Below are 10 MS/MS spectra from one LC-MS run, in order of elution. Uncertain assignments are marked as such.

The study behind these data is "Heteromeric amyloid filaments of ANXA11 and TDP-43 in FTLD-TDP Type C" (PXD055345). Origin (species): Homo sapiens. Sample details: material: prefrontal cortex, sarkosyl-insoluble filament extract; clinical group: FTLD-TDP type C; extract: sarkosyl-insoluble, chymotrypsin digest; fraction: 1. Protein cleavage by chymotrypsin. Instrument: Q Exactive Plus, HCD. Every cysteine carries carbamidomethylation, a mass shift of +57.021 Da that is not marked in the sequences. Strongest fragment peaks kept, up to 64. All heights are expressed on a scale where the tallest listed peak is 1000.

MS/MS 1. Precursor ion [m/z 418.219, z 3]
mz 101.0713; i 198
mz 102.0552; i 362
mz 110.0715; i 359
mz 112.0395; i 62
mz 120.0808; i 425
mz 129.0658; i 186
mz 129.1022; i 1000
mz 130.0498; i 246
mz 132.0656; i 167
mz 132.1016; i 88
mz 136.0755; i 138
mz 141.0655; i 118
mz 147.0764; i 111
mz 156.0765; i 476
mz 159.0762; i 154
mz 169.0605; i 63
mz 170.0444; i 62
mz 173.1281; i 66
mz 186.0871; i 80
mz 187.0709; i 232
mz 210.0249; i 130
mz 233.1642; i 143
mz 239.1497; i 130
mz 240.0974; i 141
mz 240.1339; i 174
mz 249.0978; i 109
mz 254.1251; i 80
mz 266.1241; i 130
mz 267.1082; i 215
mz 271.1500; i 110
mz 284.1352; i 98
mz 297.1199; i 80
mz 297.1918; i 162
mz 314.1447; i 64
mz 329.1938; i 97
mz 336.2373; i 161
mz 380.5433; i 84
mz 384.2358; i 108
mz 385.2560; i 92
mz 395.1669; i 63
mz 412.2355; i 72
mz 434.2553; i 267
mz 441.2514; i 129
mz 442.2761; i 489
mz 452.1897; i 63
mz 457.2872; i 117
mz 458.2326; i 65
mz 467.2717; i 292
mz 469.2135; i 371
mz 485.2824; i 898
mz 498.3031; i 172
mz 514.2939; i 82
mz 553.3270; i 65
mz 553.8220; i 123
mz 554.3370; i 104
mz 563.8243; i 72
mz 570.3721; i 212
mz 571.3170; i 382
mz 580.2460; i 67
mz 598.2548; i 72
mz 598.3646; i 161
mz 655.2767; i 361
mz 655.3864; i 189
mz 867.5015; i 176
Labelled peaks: 101.07 (immonium Q), 102.06 (immonium E), 110.07 (immonium H), 156.08 (y1), 254.13 (b2-NH3), 266.12 (y2-H2O), 267.11 (y2-NH3), 271.15 (b2), 284.14 (y2), 314.14 (int(GQQ)), 384.24 (b3), 395.17 (y3-NH3), 452.19 (y4-NH3), 457.29 (a4), 467.27 (b4-H2O), 469.21 (y4), 485.28 (b4), 570.37 (a5), 580.25 (y5-H2O), 598.25 (y5), 598.36 (b5), 655.28 (y6), 655.39 (b6)
Likeliest peptide: NRLTIGEGQQH
Estimated confidence: confident, 99%
Alternatives: none close
Source protein: Fibrinogen gamma chain (FGG, P02679) | Cleavage: one end was not made by the enzyme

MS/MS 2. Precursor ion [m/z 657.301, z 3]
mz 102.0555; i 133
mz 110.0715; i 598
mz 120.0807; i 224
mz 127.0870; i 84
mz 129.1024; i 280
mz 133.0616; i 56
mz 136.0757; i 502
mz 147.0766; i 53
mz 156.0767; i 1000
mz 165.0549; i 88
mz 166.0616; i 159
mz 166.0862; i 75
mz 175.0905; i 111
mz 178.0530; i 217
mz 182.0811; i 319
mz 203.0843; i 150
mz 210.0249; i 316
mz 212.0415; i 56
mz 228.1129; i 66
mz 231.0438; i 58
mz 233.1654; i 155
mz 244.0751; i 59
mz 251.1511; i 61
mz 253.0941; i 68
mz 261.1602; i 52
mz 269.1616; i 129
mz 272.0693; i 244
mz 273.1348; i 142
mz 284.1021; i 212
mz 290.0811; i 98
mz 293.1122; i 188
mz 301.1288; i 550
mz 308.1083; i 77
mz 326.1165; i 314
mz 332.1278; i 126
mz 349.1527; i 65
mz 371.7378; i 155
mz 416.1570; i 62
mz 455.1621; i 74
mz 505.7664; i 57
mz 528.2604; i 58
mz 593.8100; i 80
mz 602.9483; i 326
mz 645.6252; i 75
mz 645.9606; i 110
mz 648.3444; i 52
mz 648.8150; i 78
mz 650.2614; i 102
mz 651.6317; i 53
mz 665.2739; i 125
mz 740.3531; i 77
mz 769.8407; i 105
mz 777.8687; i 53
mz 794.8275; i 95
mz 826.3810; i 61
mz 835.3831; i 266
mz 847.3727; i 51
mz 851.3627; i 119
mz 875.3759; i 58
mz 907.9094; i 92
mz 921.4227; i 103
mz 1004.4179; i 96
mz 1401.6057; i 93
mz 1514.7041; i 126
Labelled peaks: 102.06 (immonium E), 110.07 (immonium H), 136.08 (immonium Y), 156.08 (y1), 251.15 (y2-H2O), 269.16 (y2), 273.13 (a2), 301.13 (b2), 416.16 (b3), 505.77 (y8++), 602.95 (y15+++), 651.63 (precursor-NH3+++), 777.87 (y13++), 794.83 (b13++), 826.38 (y14-H2O++), 835.38 (y14++), 851.36 (b14++), 907.91 (b15++)
Likeliest peptide: YHDETAQDEEDRVLIH
Estimated confidence: probable, 90%
Alternatives: none close
Source protein: Pleckstrin homology domain-containing family B member 1 (PLEKHB1, Q9UF11) | Cleavage: one end was not made by the enzyme

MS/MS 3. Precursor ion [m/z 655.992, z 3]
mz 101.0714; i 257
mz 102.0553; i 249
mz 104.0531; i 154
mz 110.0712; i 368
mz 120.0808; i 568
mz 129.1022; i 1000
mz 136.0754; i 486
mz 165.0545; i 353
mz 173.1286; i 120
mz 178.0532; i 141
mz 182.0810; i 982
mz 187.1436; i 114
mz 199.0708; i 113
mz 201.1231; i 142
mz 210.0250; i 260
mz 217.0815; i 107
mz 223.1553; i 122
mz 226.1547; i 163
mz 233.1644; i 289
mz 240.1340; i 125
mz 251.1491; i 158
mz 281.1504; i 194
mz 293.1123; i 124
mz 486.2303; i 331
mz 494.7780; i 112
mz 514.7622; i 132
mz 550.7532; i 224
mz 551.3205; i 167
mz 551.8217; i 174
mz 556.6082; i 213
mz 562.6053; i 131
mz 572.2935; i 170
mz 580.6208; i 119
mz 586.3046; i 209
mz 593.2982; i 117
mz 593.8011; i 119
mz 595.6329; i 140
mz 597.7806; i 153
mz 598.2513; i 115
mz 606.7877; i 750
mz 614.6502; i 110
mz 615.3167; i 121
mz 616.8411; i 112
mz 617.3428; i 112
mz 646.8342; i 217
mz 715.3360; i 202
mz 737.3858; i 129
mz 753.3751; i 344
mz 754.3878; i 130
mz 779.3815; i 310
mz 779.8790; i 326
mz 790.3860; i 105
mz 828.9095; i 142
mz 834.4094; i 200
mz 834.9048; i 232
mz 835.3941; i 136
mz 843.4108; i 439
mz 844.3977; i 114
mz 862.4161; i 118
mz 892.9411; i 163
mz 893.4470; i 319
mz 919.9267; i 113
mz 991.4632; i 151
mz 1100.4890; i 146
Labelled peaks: 101.07 (immonium Q), 102.06 (immonium E), 104.05 (immonium M), 136.08 (immonium Y), 182.08 (y1), 226.15 (b2), 281.15 (y2), 486.23 (b9++), 550.75 (b10++), 715.34 (b13++), 753.38 (y6), 779.38 (b14++), 779.88 (b14++ isotope), 834.41 (b15-H2O++), 834.90 (b15-NH3++), 843.41 (b15++), 892.94 (b16++), 893.45 (b16++ isotope), 1100.49 (b10)
Likeliest peptide: KPNN[Deamidated]KAMADELSEKQVY
Estimated confidence: possible, 50%
Alternatives: KPN[Deamidated]NKAMADELSEKQVY (possible, 45%)
These differ only in where the modification sits.
Source protein: Caveolin-1 (CAV1, Q03135)

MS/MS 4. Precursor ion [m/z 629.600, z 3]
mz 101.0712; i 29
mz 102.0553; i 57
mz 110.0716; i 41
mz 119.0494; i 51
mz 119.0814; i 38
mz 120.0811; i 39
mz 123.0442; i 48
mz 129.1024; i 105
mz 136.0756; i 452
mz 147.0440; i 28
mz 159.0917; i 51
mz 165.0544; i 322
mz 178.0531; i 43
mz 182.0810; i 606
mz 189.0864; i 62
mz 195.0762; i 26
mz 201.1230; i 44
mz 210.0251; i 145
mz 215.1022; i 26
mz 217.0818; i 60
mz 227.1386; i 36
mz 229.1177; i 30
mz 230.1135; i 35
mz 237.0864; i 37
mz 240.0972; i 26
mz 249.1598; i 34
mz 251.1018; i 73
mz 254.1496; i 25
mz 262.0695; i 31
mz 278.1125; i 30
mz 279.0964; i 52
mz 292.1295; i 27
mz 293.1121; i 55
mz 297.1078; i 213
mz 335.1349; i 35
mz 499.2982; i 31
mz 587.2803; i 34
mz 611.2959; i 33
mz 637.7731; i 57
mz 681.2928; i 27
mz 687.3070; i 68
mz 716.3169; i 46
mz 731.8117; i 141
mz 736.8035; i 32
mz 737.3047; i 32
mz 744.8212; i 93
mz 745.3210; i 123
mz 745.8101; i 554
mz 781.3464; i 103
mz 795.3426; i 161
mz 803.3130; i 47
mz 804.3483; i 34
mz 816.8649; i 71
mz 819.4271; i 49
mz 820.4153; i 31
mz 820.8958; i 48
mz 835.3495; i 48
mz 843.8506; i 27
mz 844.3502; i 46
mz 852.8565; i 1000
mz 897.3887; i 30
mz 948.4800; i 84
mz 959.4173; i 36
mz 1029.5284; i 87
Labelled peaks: 102.06 (immonium E), 136.08 (immonium Y), 159.09 (immonium W), 182.08 (y1), 189.09 (a2), 201.12 (int(EV-CO)), 215.10 (int(VD)), 217.08 (b2), 229.12 (int(EV)), 279.10 (y2-H2O), 297.11 (y2), 637.77 (b10++), 681.29 (b11++), 736.80 (b12-H2O++), 737.30 (b12-H2O++ isotope), 745.81 (b12++), 795.34 (b13++), 803.31 (b7), 835.35 (y13++), 843.85 (b14-H2O++), 844.35 (b14-NH3++), 852.86 (b14++), 897.39 (y7)
Likeliest peptide: SEDREEGWERSEVDY with an M+1 precursor
Estimated confidence: confident, 99%
Alternatives: none close
Source protein: Microtubule-associated serine/threonine-protein kinase 3 (MAST3, O60307)

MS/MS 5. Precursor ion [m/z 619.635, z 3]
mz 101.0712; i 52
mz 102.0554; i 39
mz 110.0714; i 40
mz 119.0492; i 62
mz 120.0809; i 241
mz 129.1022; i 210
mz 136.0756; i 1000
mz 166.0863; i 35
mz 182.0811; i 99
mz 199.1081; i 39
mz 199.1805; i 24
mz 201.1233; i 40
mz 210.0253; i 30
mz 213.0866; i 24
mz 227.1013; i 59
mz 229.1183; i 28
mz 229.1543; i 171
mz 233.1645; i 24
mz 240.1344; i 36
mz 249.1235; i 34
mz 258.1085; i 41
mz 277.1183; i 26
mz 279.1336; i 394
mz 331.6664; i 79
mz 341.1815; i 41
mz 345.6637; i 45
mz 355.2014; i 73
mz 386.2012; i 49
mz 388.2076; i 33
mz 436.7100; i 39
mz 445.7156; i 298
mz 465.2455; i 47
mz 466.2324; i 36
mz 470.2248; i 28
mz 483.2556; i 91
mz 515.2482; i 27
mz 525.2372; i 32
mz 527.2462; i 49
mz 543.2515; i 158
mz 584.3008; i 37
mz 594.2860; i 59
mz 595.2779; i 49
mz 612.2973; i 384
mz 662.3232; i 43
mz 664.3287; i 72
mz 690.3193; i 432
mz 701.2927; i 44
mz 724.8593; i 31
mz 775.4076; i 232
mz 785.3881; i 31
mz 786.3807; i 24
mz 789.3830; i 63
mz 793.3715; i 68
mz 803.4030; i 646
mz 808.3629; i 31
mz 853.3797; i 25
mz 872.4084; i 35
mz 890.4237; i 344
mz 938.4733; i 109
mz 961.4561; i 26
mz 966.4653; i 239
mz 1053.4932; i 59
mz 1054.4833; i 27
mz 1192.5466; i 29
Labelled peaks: 101.07 (immonium Q), 102.06 (a1), 120.08 (immonium F), 136.08 (immonium Y), 182.08 (y1), 199.11 (int(PE-CO)), 227.10 (int(PE)), 249.12 (int(EF-CO)), 258.11 (int(QE)), 277.12 (int(EF)), 279.13 (y2), 345.66 (b5++), 386.20 (int(EKQ)), 436.71 (y7-H2O++), 445.72 (y7++), 483.26 (int(PEKQ)), 515.25 (int(EKQE)), 525.24 (b4-H2O), 527.25 (y8++), 543.25 (b4), 612.30 (int(PEKQE)), 662.32 (a5), 664.33 (y5), 690.32 (b5), 724.86 (b11++), 775.41 (a6), 785.39 (b6-H2O), 786.38 (b6-NH3), 789.38 (b12++), 793.37 (y6), 803.40 (b6), 872.41 (y7-H2O), 890.42 (y7), 938.47 (a7), 966.47 (b7), 1053.49 (y8)
Likeliest peptide: ERQEFIYPEKQEPY with an M+1 precursor
Estimated confidence: confident, 99%
Alternatives: none close
Source protein: Arf-GAP with dual PH domain-containing protein 1 (ADAP1, O75689)

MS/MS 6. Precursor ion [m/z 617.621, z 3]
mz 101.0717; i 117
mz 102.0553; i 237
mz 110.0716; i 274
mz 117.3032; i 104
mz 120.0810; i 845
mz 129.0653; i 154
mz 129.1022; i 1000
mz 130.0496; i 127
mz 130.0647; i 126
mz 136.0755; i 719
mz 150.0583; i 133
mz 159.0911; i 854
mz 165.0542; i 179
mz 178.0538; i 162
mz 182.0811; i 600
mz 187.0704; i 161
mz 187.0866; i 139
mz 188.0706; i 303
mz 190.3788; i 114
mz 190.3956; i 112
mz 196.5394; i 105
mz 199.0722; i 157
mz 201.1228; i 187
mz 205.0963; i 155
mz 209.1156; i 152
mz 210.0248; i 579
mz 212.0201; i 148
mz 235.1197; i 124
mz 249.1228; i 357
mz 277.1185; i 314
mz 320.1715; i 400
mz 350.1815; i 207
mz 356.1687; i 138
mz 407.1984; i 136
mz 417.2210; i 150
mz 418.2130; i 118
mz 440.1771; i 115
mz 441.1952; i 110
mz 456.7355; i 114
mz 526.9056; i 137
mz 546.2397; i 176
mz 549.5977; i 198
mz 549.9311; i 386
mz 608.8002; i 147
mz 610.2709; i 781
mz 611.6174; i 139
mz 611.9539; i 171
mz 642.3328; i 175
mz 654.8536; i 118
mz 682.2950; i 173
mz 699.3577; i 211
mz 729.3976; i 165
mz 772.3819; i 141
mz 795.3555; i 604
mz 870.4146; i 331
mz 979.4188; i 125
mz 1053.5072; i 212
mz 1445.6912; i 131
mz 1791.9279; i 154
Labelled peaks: 101.07 (immonium Q), 110.07 (immonium H), 136.08 (immonium Y), 159.09 (immonium W), 187.09 (y1-H2O), 205.10 (y1), 209.12 (b3++), 320.17 (b2), 350.18 (b6++), 407.20 (b8++), 417.22 (b3), 610.27 (y6), 611.62 (precursor-H2O+++), 611.95 (precursor-NH3+++), 642.33 (b5), 699.36 (b6), 795.36 (y8), 870.41 (b9)
Likeliest peptide: RYPPQGGGGWGQPHGGGW
Estimated confidence: confident, 99%
Alternatives: none close
Source protein: Major prion protein (PRNP, P04156) | Cleavage: one end was not made by the enzyme

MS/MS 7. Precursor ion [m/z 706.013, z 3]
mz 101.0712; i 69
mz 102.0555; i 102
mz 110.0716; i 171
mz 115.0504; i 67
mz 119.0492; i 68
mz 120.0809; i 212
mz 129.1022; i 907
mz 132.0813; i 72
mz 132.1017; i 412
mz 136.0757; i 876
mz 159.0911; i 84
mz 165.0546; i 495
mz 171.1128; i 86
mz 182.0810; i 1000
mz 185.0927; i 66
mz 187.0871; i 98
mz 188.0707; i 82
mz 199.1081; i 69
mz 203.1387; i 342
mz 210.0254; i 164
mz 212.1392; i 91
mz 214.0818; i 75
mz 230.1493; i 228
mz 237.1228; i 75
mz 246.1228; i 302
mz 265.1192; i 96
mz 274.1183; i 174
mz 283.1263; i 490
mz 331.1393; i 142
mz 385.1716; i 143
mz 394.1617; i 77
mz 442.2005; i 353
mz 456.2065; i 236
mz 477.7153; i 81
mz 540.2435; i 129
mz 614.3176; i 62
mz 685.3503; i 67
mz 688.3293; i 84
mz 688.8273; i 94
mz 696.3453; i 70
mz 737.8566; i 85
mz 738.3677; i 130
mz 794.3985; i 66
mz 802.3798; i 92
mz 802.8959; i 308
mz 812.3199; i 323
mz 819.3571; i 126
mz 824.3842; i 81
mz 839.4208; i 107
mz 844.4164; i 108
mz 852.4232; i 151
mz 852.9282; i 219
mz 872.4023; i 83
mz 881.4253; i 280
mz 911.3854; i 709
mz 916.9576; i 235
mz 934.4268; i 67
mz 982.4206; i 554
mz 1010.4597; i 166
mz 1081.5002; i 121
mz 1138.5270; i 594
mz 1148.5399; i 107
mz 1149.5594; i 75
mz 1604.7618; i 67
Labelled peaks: 101.07 (immonium Q), 102.06 (immonium E), 110.07 (immonium H), 136.08 (immonium Y), 182.08 (y1), 212.14 (b2-H2O), 230.15 (b2), 265.12 (y2-H2O), 283.13 (y2), 385.17 (int(PTAD)), 394.16 (y3-H2O), 456.21 (int(PTADA)), 614.32 (b6), 685.35 (b7), 738.37 (b14++), 794.40 (b15-NH3++), 802.90 (b15++), 852.42 (b16++), 852.93 (b16++ isotope), 916.96 (b17++), 934.43 (y17-H2O++), 1604.76 (b15)
Likeliest peptide: TKPTADAPSLLQHDEVETY with an M+1 precursor
Estimated confidence: probable, 90%
Alternatives: none close
Source protein: Thimet oligopeptidase (THOP1, P52888)

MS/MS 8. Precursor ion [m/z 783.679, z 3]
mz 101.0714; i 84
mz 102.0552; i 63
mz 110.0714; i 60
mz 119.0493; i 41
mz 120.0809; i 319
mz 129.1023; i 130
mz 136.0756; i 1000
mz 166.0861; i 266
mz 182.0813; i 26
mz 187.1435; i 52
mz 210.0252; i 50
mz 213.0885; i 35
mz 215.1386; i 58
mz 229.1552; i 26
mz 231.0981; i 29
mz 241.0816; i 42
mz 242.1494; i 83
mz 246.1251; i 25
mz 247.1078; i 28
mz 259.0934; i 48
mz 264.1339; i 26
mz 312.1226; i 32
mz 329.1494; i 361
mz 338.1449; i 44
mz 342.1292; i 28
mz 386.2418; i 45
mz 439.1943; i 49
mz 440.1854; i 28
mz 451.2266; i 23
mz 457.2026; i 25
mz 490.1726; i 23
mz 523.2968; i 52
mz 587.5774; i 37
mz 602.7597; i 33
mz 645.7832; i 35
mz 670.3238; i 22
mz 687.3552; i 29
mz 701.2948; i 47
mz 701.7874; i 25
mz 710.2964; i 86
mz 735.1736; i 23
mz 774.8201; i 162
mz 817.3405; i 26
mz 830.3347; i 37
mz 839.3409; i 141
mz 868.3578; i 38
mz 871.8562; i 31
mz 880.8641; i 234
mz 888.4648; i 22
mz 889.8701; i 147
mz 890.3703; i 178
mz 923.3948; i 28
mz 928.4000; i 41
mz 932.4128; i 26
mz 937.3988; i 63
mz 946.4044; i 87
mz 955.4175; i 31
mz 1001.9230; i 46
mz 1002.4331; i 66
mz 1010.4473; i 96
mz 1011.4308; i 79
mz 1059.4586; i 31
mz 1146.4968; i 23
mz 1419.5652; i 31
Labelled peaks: 101.07 (immonium Q), 102.06 (immonium E), 110.07 (immonium H), 120.08 (immonium F), 136.08 (immonium Y), 166.09 (y1), 187.14 (int(TL-CO)), 215.14 (int(TL)), 231.10 (int(ET)), 241.08 (int(EE-H2O)), 242.15 (int(LQ)), 259.09 (int(EE)), 329.15 (y2), 386.24 (b4), 439.19 (y3-H2O), 440.19 (y3-NH3), 457.20 (y3), 523.30 (b5), 645.78 (b12++), 701.29 (b13-H2O++), 701.79 (b13-NH3++), 710.30 (b13++), 774.82 (b14++), 830.33 (b15-H2O++), 839.34 (b15++), 880.86 (b16-H2O++), 889.87 (b16++), 890.37 (b16++ isotope), 937.40 (b17-H2O++), 946.40 (b17++), 1001.92 (b18-NH3++), 1002.43 (b18-NH3++ isotope), 1010.45 (b18++), 1059.46 (b9), 1146.50 (b10)
Likeliest peptide: KSAVHYDEESGSEEETLQYF with an M+1 precursor
Estimated confidence: confident, 99%
Alternatives: none close
Source protein: Autophagy-related protein 2 homolog B (ATG2B, Q96BY7)

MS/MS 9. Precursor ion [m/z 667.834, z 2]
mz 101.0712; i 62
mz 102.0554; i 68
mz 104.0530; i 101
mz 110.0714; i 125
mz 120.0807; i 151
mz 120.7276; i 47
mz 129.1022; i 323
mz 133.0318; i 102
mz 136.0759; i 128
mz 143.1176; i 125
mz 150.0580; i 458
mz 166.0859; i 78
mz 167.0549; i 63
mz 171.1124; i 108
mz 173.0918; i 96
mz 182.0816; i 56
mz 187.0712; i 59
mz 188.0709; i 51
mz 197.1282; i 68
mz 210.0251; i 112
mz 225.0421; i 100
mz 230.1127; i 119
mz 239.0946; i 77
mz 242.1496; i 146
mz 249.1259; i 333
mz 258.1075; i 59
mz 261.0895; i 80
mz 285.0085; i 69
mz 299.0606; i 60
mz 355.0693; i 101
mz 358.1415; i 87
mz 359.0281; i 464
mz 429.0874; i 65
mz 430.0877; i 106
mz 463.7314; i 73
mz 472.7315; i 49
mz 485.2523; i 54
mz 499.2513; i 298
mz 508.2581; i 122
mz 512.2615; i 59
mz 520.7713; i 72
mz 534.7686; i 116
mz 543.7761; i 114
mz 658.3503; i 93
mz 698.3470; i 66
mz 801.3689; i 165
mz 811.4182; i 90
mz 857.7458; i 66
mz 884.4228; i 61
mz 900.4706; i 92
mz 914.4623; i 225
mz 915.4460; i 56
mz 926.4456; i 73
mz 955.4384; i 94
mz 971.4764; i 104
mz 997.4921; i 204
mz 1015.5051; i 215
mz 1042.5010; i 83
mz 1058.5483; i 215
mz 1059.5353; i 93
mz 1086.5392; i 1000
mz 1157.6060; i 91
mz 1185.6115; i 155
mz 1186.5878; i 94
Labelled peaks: 102.06 (immonium E), 104.05 (immonium M), 143.12 (int(AV-CO)), 150.06 (y1), 171.11 (int(AV)), 173.09 (int(TA)), 187.07 (b2), 249.13 (y2), 499.25 (b9-H2O++), 508.26 (b9++), 534.77 (b10-H2O++), 543.78 (b10++), 801.37 (b7), 914.46 (b8), 997.49 (b9-H2O), 1015.51 (b9), 1058.55 (a10), 1086.54 (b10), 1185.61 (b11)
Likeliest peptide: ADLSREELTAVM
Estimated confidence: confident, 99%
Alternatives: none close
Cleavage: one end was not made by the enzyme

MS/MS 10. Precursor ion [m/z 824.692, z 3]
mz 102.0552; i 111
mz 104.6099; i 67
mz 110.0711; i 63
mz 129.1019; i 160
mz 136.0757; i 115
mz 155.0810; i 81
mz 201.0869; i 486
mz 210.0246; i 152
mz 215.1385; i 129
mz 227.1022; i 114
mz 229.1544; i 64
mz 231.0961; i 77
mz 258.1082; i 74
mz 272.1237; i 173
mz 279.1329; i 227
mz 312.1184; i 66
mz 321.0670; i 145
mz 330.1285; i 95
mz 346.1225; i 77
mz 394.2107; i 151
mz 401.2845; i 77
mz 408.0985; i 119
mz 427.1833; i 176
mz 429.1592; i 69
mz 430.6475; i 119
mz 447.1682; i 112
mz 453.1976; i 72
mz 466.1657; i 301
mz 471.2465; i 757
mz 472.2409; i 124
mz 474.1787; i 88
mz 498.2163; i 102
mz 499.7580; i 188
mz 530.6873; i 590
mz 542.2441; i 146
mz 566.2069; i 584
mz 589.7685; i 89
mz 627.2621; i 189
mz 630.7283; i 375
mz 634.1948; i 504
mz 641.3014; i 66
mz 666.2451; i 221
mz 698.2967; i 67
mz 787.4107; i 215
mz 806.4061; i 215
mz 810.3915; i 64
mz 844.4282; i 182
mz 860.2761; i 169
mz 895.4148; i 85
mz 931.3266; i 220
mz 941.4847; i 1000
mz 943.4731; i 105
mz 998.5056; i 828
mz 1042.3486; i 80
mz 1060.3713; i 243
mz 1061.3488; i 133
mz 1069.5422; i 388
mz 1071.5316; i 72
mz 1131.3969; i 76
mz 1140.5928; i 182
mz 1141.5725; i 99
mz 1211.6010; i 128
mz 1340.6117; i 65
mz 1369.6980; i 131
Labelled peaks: 102.06 (immonium E), 155.08 (int(GP)), 201.09 (int(EA)), 227.10 (int(PE)), 272.12 (int(AEA)), 312.12 (int(EAE-H2O)), 321.07 (b2), 330.13 (int(EAE)), 394.21 (y6++), 401.28 (y3), 408.10 (b3), 427.18 (int(EPEA)), 453.20 (int(PEPE)), 471.25 (y8++), 498.22 (int(PEAEA)), 499.76 (y9++), 627.26 (int(PEAEAE)), 634.19 (b5), 787.41 (y6), 806.41 (y16++), 844.43 (y7), 860.28 (b7), 931.33 (b8), 941.48 (y8), 998.51 (y9), 1042.35 (b9-H2O), 1060.37 (b9), 1069.54 (y10), 1131.40 (b10), 1140.59 (y11), 1211.60 (y12)
Likeliest peptide: CCSPEPEAEAEAAAGPGPCERLL with an M+1 precursor
Estimated confidence: confident, 99%
Alternatives: none close
Source protein: Sequestosome-1 (SQSTM1, Q13501)